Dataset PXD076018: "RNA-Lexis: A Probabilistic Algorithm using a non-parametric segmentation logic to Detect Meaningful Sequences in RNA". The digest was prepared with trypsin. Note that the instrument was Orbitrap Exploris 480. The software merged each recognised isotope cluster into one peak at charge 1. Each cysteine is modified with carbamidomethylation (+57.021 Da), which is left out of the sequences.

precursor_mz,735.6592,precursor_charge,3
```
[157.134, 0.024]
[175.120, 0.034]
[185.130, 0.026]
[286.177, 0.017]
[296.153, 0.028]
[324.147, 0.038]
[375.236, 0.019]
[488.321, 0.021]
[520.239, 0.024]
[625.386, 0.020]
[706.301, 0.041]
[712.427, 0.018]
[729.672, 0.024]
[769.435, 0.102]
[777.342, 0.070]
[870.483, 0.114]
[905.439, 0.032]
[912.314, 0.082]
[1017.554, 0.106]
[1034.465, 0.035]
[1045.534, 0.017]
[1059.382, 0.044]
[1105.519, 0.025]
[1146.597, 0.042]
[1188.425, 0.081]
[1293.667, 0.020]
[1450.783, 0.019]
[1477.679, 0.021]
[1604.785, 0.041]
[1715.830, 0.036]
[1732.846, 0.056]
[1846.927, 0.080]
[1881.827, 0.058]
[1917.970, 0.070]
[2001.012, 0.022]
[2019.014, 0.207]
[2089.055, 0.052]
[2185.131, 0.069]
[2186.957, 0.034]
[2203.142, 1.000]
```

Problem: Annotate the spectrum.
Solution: y_1 +R 175.120, y_3 +TV 375.236, y_4 +L 488.321, y_5 +H 625.386, y_7 +GS 769.435, y_8 +T 870.483, y_9 +F 1017.554, y_10 +E 1146.597, y_11 +F 1293.667, y_16 1881.827, y_17^2 +W 1034.465, b_2 +HW 324.147, b_7 912.314, b_8 +F 1059.382, b_9 +E 1188.425, a_2 296.153

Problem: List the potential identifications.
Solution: HWDQDDDFEFTGSHLTVR (0.99)